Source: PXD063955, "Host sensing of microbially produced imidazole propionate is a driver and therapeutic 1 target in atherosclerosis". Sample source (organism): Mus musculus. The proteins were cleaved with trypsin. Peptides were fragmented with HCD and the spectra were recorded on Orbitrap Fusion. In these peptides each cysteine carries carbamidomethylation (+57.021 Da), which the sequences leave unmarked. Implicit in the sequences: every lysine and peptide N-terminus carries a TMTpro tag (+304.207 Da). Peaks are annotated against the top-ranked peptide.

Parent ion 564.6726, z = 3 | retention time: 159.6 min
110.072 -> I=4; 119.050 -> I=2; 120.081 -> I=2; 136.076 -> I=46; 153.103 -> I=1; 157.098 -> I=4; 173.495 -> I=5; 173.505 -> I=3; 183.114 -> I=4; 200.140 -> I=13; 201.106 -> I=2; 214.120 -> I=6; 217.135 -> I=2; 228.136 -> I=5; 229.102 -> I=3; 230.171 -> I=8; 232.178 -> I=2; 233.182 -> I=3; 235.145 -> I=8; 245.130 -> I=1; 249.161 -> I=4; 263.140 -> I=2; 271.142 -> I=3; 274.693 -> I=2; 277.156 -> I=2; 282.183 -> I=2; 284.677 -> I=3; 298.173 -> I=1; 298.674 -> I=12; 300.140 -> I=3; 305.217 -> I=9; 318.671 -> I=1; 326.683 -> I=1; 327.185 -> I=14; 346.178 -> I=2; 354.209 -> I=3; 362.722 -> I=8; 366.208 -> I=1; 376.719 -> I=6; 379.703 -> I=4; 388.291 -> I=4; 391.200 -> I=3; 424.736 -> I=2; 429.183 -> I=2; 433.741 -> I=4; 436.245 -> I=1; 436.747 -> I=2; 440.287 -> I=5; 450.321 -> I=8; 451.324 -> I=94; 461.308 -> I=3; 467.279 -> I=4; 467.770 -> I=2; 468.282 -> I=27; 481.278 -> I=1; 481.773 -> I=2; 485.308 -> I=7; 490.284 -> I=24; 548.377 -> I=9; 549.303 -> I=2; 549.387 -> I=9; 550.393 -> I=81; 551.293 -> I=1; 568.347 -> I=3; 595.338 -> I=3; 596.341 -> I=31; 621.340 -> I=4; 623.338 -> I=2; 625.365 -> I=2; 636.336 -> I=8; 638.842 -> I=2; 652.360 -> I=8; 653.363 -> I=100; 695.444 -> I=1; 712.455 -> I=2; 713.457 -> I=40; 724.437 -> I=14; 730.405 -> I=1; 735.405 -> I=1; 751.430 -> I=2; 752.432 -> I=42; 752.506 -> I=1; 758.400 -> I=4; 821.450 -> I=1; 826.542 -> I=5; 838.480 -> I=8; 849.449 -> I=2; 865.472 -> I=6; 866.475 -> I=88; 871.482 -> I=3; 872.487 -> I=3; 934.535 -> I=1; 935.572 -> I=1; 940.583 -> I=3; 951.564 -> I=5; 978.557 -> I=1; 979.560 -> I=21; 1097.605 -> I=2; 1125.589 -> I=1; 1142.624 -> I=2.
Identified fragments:
* 451.324 = y1
* 550.393 = y2
* 713.457 = y3
* 826.542 = y4
* 940.583 = y5
* 468.282 = b1
* 596.341 = b2
* 653.363 = b3
* 752.432 = b4
* 866.475 = b5
* 979.560 = b6
* 1142.624 = b7
* 695.444 = y3-H2O
* 636.336 = b3-NH3
* 735.405 = b4-NH3
* 849.449 = b5-NH3
* 1125.589 = b7-NH3
* 440.287 = a1
* 568.347 = a2
* 625.365 = a3
* 724.437 = a4
* 838.480 = a5
* 951.564 = a6
* 157.098 = int GV
* 200.140 = int NL-CO
* 214.120 = int VN
* 228.136 = int NL
* 235.145 = int YV-CO
* 249.161 = int LY-CO
* 263.140 = int YV
* 271.142 = int GVN
* 277.156 = int LY
* 391.200 = int NLY
* 136.076 = imm(Y)
* 305.217 = tag ion
Suggested sequence: YQGVNLYVK
Reliability: very high, 99%
Error: +3.3 ppm | Matched intensity: 74% | Observed mass: 1690.996 Da | Order taken from the database: none